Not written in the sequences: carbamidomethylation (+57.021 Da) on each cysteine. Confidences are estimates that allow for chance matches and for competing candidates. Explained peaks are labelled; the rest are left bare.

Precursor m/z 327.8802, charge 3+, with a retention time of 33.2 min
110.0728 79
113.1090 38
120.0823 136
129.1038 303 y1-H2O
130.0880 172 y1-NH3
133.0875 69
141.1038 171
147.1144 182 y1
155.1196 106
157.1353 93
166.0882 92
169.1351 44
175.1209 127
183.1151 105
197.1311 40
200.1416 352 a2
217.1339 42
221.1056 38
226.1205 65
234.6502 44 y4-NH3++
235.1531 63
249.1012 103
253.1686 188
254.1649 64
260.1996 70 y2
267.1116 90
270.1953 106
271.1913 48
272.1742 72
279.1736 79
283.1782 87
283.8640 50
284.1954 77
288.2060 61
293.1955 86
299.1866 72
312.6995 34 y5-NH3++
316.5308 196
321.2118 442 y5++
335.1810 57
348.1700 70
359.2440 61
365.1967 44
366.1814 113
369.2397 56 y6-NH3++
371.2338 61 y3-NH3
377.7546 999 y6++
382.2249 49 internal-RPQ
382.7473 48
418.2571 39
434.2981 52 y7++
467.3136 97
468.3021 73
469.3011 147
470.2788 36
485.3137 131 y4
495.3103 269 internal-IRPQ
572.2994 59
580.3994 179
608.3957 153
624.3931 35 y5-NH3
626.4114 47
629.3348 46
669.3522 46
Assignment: NIIRPQLK - near certain
Modifications: none
Calculated mass: 980.6131 Da
Backbone bonds with an ion: 6 of 7
Organism: Homo sapiens

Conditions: In terms of species, the sample is from Homo sapiens. enzyme=trypsin. Fragmentation: HCD.